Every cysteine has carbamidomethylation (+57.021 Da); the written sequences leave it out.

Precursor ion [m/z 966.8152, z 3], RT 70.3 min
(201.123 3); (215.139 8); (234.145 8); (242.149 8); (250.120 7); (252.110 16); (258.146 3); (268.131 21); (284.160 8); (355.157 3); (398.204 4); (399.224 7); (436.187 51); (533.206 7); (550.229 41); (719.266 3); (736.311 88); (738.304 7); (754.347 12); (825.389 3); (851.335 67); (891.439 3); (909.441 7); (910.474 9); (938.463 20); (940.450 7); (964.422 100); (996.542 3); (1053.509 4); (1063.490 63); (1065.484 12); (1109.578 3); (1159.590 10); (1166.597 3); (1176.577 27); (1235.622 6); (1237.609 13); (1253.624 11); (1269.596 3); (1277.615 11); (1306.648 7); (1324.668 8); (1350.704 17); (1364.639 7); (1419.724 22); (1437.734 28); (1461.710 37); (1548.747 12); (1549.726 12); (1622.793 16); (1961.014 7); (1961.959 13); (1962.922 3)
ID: IAGSSLTGNHPTTLSPSTLVLDWNCEK [0.99]
Modifications: only the fixed ones | Molecular formula: C125H200N34O43S | Explained intensity: 76% | Bond coverage: 14 of 26 | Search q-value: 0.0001
Fragment matches:
y3: 436.19
y4: 550.23
y5: 736.31
y6: 851.34
y7: 964.42
y8: 1063.49
y9: 1176.58
y10: 1277.62
y11: 1364.64
y12: 1461.71
y13: 1548.75
b3: 242.15
b10: 938.46
b13: 1237.61
b14: 1350.70
b15: 1437.73
y2-H2O: 258.15
y4-NH3: 533.21
b5-H2O: 398.20
b15-H2O: 1419.72
b23-NH3 2+: 1166.60
a10: 910.47
internal SL: 201.12
internal LT: 215.14
internal NH: 252.11
internal TLSP: 399.22

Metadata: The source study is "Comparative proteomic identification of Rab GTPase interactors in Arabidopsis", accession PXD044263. The biological material was derived from Arabidopsis thaliana. Recorded for this sample: strain: Col-0; material: roots; treatment: naphthyl acetic acid; dose: 5 µM; time: 3 days after treatment (17 days growth); medium: 0.3x Murashige and Skoog, 1% sucrose, liquid; extract: anti-GFP co-immunoprecipitation of crosslinked microsomes. Digestion protease: trypsin. Instrument used: Q Exactive.